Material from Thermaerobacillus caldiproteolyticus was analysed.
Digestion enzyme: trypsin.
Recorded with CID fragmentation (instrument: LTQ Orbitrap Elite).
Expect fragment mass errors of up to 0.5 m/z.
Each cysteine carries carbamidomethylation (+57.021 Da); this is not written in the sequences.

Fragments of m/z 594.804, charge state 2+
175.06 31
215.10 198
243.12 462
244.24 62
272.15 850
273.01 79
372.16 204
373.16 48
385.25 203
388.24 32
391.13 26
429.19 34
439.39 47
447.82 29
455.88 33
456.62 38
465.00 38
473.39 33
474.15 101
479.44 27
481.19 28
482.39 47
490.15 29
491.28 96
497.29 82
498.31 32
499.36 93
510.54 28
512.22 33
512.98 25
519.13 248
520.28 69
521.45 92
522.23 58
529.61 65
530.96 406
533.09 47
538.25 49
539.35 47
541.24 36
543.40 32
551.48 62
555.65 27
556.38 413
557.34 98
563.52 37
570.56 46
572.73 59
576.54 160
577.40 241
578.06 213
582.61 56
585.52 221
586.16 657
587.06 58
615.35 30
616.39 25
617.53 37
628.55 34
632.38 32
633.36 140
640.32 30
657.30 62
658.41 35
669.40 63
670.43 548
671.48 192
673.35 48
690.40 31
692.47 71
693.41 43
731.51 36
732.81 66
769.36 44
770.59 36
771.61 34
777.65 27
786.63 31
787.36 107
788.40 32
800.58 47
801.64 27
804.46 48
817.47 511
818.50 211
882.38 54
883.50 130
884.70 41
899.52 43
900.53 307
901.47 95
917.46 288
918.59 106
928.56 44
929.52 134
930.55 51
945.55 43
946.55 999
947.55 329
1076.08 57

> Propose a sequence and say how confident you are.
LEEFNGNLPR
Est. probability: 99%

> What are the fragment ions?
* 175.06 = y1
* 215.10 = a2
* 243.12 = b2
* 272.15 = y2
* 372.16 = b3
* 373.16 = b3 13C
* 385.25 = y3
* 491.28 = a4
* 499.36 = y4
* 519.13 = b4
* 520.28 = b4 13C
* 556.38 = y5
* 557.34 = y5 13C
* 586.16 = parent-H2O^2+
* 615.35 = b5-H2O
* 633.36 = b5
* 670.43 = y6
* 671.48 = y6 13C
* 673.35 = b6-NH3
* 690.40 = b6
* 787.36 = b7-NH3
* 788.40 = b7-NH3 13C
* 804.46 = b7
* 817.47 = y7
* 818.50 = y7 13C
* 899.52 = b8-H2O
* 917.46 = b8
* 918.59 = b8 13C
* 928.56 = y8-H2O
* 929.52 = y8-NH3
* 930.55 = y8-NH3 13C
* 946.55 = y8
* 947.55 = y8 13C